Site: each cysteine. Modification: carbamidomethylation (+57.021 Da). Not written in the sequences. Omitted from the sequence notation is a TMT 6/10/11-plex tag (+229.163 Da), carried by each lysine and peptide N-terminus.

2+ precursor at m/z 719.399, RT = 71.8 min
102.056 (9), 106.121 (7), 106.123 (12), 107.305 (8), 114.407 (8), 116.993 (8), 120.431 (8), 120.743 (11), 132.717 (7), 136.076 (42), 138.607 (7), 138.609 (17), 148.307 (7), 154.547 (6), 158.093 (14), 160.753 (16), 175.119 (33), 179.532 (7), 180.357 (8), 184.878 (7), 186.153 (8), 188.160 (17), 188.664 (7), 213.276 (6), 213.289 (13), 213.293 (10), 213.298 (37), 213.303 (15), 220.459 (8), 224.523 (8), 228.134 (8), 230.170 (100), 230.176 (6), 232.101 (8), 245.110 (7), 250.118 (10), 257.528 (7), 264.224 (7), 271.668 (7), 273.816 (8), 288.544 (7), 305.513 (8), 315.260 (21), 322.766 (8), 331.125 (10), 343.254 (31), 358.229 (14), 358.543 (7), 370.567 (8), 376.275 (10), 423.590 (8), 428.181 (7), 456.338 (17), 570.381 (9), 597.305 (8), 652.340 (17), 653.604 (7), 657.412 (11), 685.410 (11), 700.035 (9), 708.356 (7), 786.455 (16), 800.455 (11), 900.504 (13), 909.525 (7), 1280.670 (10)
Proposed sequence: LLNSENYVTR
Reliability: 99%
Mods: only the fixed ones
Chemical formula: C60[13C]4H105N16[15N]O20
Intensity explained: 41%
Cleavages seen: 7 of 9
Source protein: Protein Mo25 (Mo25, P91891)
Residues: 217-226
Neutral mass: 1436.783 Da
Fragment assignments: [(102.06, "immonium E"), (136.08, "immonium Y"), (158.09, "y(1)-17"), (175.12, "y(1)"), (230.17, "tag ion"), (315.26, "a(1)"), (331.13, "internal NSE"), (343.25, "b(1)"), (456.34, "b(2)"), (570.38, "b(3)"), (652.34, "y(5)"), (657.41, "b(4)"), (786.46, "b(5)"), (900.50, "b(6)")]

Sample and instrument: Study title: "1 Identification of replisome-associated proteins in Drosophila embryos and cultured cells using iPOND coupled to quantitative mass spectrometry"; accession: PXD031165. In terms of species, the sample is from Drosophila melanogaster. The sample: material: whole embryos; time: 3-5 h after egg laying (post-MZT); extract: iPOND streptavidin pull-down of EdU-labelled nascent chromatin; multiplexed conditions: EdU pulse and thymidine chase replicates. Cleavage enzyme: trypsin. Which fragmentation method? HCD.